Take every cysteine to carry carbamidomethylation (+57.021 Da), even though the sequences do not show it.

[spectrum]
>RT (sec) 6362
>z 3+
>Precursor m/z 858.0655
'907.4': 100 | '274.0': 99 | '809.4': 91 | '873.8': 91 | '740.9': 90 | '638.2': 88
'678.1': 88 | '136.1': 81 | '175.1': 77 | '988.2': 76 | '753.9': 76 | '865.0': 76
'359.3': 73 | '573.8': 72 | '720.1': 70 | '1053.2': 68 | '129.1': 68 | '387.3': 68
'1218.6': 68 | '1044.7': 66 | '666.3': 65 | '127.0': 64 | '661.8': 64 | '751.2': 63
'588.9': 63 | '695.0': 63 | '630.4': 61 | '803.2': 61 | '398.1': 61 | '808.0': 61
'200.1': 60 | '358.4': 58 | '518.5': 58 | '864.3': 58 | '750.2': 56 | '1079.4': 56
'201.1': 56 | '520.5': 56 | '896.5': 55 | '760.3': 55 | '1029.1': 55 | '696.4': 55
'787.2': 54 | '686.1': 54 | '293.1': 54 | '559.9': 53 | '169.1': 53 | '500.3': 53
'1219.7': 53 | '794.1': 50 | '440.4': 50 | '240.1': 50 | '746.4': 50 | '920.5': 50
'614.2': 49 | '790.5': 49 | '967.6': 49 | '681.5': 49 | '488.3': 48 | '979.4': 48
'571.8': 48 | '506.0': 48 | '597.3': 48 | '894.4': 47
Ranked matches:
1. FGS(+79.97)LINDQGTAGLSSHGGSFAAQNR [high]
Calculated mass: 2571.1503 Da | Explained intensity: 24% | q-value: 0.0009 | Protein: Nitrogen permease reactivator protein (NPR1, P22211) | Species: Saccharomyces cerevisiae | Observed mass: 2571.175 Da | Stretches of unproven order: F1-I5, N6-D7, Q8-A11, S14-H16, G17-A21, A22-N24
Ion assignments:
175.1 y1
488.3 y4
907.4 y9
1218.6 y12
666.3 y13²⁺
695.0 y14²⁺
873.8 y18²⁺
988.2 y20²⁺
678.1 b13²⁺
500.3 b5-H3PO4
809.4 y17²⁺ or y24³⁺
1044.7 y21²⁺ or y10
1219.7 y12+i

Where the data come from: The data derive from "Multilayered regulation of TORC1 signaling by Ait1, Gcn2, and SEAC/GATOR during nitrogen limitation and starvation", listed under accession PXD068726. The origin of the sample is Saccharomyces cerevisiae. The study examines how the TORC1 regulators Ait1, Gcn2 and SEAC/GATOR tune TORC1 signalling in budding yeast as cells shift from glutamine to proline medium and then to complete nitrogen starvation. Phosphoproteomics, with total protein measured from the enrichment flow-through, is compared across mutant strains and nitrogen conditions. Proteins reduced/alkylated (TCEP, iodoacetamide), digested with LysC then trypsin, C18 desalted, phosphopeptides enriched with Ti(IV)-IMAC (flow-through kept for total protein); label-free LC-MS/MS on Orbitrap Fusion Lumos. Proteolysis: trypsin. Spectra from Orbitrap Fusion Lumos. Fragments were measured at unit resolution, so match them within 0.5 m/z.